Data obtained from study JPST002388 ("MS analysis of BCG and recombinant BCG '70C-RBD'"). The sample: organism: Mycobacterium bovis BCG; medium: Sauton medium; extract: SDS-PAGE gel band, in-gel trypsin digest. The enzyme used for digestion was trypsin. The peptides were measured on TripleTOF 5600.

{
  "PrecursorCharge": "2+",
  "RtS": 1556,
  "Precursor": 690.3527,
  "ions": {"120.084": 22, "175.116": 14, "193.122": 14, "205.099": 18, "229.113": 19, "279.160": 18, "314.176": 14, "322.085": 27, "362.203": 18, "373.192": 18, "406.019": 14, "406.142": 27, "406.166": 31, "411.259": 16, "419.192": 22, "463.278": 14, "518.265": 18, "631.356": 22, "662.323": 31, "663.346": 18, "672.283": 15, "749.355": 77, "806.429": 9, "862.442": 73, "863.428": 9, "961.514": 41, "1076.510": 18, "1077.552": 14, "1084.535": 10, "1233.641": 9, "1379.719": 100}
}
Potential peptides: {"FGVDVISPFQDR": "confident"}
Modifications: none; Formula: C63H94N16O19; Monoisotopic mass: 1378.6881 Da; Precursor error: +2.0 ppm; Bond coverage: 6 of 11; Neutral mass: 1378.691 Da; Residues the ladder does not order: F1-G2, V3-D4, P8-D11
Fragment annotation: y1 = 175.116 | b2 = 205.099 | b4 = 419.192 | b5 = 518.265 | b6 = 631.356 | y5 = 662.323 | y6 = 749.355 | y7 = 862.442 | y8 = 961.514